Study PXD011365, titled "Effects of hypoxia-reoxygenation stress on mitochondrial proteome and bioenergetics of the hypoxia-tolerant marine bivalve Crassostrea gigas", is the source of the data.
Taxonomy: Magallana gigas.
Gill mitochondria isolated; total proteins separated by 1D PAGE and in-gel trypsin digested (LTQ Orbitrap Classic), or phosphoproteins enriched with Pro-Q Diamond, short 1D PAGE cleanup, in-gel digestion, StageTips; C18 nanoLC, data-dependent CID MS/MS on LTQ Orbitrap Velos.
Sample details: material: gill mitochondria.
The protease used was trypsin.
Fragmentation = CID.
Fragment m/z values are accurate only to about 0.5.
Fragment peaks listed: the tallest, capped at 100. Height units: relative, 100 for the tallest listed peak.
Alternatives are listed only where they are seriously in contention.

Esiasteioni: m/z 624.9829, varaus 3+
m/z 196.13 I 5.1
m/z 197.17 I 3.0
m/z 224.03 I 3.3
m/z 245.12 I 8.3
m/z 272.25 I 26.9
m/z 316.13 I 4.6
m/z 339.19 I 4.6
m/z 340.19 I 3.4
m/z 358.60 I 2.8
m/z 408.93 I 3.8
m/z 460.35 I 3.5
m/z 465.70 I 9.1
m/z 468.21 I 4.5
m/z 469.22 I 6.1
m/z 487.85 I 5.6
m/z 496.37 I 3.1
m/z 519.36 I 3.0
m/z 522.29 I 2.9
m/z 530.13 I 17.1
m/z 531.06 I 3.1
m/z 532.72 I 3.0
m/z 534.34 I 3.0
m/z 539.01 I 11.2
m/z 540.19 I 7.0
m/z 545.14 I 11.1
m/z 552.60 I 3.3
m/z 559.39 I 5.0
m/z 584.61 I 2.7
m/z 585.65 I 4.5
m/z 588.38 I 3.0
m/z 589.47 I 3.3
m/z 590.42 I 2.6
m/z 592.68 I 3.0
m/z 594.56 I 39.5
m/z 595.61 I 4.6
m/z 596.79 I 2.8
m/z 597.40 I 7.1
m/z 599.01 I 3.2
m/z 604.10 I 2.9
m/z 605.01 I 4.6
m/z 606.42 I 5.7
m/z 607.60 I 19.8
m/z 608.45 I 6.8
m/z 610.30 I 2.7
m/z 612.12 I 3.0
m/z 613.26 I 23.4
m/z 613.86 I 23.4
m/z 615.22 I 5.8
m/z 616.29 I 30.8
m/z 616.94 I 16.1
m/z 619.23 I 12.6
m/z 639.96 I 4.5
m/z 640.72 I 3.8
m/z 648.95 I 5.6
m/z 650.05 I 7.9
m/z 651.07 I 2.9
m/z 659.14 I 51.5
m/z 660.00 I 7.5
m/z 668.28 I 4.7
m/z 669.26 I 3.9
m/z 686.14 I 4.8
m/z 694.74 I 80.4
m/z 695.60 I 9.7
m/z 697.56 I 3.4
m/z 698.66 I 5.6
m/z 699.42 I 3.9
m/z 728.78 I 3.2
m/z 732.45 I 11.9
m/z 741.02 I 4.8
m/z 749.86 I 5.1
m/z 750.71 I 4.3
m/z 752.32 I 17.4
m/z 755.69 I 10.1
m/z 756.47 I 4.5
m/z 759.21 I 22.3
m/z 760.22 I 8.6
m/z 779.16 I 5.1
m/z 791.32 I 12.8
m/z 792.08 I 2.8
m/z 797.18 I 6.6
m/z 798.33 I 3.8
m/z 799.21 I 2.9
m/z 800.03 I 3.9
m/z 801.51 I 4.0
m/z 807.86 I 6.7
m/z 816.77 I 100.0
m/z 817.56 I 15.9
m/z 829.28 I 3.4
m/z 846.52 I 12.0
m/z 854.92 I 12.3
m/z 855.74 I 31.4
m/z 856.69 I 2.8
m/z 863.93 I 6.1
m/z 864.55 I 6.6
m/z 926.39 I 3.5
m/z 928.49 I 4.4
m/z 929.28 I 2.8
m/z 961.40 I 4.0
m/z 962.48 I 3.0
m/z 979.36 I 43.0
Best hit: QIDEAEEEITRVNAQK
Certainty: near certain
Monoisotopic mass: 1871.9225 Da
Error: +2.3 ppm
Cleavages seen: 9 of 15
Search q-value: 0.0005
Fragment annotation: 460.35 y4, 559.39 y5, 465.70 y8^2+, 530.13 y9^2+, 594.56 y10^2+, 659.14 y11^2+, 694.74 y12^2+, 759.21 y13^2+, 816.77 y14^2+, 854.92 b15-H2O^2+, 619.23 precursor-H2O^3+